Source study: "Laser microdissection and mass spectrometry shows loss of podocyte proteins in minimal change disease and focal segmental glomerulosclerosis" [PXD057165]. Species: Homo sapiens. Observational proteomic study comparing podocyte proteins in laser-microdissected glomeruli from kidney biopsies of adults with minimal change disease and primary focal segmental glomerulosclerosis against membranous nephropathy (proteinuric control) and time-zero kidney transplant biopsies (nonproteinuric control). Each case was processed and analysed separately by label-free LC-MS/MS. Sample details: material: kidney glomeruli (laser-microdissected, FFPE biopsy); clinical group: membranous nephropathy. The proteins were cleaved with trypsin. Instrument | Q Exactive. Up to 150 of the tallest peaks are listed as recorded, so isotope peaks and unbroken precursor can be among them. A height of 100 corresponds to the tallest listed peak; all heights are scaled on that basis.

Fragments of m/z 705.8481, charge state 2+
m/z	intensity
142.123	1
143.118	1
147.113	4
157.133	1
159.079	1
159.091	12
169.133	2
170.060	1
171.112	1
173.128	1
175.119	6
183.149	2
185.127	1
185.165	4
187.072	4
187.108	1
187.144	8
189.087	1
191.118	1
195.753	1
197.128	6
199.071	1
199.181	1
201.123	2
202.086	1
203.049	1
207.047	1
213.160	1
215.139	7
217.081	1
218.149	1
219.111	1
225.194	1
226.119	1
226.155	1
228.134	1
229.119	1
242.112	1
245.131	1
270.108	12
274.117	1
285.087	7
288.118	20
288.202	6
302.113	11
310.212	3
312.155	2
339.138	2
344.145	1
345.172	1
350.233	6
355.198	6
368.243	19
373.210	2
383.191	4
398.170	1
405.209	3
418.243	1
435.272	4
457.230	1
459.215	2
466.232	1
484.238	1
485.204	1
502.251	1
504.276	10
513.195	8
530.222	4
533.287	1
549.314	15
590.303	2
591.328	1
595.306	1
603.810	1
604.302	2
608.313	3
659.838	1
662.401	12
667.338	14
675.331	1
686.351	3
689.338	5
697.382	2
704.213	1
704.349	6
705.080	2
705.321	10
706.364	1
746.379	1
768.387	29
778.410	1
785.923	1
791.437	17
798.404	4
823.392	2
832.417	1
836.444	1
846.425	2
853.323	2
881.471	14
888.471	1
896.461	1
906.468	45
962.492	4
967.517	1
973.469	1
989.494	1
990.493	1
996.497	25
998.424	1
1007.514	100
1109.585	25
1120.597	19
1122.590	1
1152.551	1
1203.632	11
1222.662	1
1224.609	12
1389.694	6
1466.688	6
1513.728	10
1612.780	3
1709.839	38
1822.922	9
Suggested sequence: WDLDLTYVTER
Probability: 99%
Theoretical neutral mass: 1409.6827 Da; Matched intensity: 24%; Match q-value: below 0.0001; Protein match: Tensin-2 (TNS2, Q63HR2); Protein's organism: Homo sapiens; Measured neutral mass: 1409.682 Da; Residues the ladder does not order: T9-E10
Matched peaks:
mz,ion
159.091,Imm-W
175.119,y1
274.117,a2
302.113,b2
344.145,internal-DLD
405.209,y3
457.230,internal-DLDL
504.276,y4
530.222,b4
667.338,y5
768.387,y6
881.471,y7
996.497,y8
1109.585,y9
1224.609,y10